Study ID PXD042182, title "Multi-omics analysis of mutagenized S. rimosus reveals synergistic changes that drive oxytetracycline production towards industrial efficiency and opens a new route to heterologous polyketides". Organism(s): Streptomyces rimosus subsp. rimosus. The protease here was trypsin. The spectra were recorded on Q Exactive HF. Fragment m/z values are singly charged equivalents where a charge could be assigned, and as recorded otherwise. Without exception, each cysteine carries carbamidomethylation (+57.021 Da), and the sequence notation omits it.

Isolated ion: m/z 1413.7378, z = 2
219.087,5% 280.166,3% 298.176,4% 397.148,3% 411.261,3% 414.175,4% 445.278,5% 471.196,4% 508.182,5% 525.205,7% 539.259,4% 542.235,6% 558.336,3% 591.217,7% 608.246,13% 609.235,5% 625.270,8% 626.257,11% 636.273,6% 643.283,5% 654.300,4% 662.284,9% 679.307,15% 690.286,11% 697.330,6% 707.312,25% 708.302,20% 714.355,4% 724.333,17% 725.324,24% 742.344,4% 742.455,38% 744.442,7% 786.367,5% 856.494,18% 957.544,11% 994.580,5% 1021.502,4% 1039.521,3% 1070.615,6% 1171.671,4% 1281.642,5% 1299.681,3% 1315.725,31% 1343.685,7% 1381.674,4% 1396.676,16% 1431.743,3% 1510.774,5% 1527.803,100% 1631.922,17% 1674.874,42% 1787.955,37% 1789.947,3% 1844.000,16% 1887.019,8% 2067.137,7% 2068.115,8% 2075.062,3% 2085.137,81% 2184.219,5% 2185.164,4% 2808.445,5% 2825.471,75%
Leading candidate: ANGGNQTVPTVLFPDGSTLTNPSLAQVK
Est. probability: 99%
Lower-ranked matches: nothing close
PTMs: none | Precursor mass error: +1.8 ppm | Explained intensity: 63% | Backbone bonds with an ion: 15 of 27 | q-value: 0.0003 | From protein: Glutaredoxin (SRIMR7_13580, A0ABY3Z0S8) | Protein positions: 48-75 | Protein's organism: Streptomyces rimosus | Precursor neutral mass: 2825.461 Da | Residues whose order the peaks leave open: A1-N5, P9-T10, P14-D15, G16-S17, P22-L24, A25-K28
Fragment ions:
y15 1527.80
y20 2085.14
y16 1674.87
y7 742.46
y17 1787.96
y13 1315.73
b8-NH3 725.32
y8 856.49
b8-H2O 724.33
y9 957.54
b7-NH3 626.26
b7-H2O 625.27
y20-NH3 2068.12
y18 1887.02
b6-NH3 525.21
y20-H2O 2067.14
b6 542.24
y10 1070.62
y21 2184.22
b13-H2O 1281.64
y4 445.28
y15-NH3 1510.77
b7 643.28
b11-H2O 1021.50
y11 1171.67
b8 742.34
b5 414.18
int TVP 298.18
a8 714.36
int PTVL 411.26
b13 1299.68
b11 1039.52
b5-NH3 397.15
int TVP-H2O 280.17